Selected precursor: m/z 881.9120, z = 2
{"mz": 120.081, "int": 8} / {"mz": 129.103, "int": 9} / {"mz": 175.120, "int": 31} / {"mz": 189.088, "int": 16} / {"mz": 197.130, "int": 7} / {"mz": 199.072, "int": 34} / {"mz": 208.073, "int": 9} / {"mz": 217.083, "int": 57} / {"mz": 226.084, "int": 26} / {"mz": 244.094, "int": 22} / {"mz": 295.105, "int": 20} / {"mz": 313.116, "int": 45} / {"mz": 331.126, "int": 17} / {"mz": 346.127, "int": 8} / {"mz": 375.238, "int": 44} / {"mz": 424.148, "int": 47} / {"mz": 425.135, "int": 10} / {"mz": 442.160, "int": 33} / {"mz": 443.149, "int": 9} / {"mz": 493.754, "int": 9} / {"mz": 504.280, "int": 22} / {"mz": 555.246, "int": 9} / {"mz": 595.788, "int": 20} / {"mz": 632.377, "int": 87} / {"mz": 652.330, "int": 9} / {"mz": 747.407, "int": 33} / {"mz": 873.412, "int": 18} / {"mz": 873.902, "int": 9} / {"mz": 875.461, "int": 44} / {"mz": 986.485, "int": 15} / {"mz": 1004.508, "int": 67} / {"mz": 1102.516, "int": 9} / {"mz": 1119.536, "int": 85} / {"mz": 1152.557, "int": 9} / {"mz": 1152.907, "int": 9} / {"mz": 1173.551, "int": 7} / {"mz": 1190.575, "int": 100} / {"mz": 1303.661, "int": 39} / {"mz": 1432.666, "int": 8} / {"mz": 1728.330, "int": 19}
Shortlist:
1) ENSELADEQDKETVR (confidence 99%)
Modified residues: none; Elemental formula: C70H115N21O32; Mass error: +4.4 ppm; Backbone bonds with an ion: 12 of 14; Organism: Homo sapiens; Measured neutral mass: 1761.809 Da; Order taken from the database: E1-N2, T13-V14
Peaks accounted for:
y1: 175.120
int. SE-CO: 189.088
int. SE-H2O: 199.072
int. SE: 217.083
b2-H2O: 226.084
b2: 244.094
b3-H2O: 313.116
b3: 331.126
y3: 375.238
b4-H2O: 442.160
b4-NH3: 443.149
y8-H2O^2: 493.754
y4: 504.280
b5-H2O: 555.246
y10^2: 595.788
y5: 632.377
y11^2: 652.330
y6: 747.407
y7: 875.461
y8-H2O: 986.485
y8: 1004.508
y9-NH3: 1102.516
y9: 1119.536
y10-NH3: 1173.551
y10: 1190.575
y11: 1303.661

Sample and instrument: Material from Homo sapiens was analysed. Fragmentation was carried out by HCD.